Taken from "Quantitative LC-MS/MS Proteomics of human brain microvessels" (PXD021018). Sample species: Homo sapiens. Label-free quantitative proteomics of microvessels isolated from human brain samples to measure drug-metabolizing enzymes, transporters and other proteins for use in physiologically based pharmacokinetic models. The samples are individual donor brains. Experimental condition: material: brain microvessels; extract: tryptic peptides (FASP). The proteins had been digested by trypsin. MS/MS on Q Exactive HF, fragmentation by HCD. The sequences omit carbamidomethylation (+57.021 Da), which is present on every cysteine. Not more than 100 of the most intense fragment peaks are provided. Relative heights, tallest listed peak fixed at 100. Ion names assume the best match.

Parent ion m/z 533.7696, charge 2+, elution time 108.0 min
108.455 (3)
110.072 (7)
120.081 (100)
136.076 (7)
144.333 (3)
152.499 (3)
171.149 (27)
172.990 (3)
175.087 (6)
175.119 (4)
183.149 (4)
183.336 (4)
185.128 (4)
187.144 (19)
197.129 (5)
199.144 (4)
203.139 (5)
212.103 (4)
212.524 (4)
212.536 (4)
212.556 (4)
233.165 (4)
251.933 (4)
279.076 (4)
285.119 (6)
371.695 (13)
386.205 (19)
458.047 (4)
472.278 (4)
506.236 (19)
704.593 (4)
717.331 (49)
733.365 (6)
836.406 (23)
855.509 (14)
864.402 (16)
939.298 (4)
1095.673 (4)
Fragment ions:
120.081  immonium F
717.331  b6
836.406  a7
506.236  b4
864.402  b7
203.139  y2
185.128  y2-H2O
212.103  internal PN
Best hit: RDSFPNFLA
Assignment confidence: 50%
Observed mass: 1065.525 Da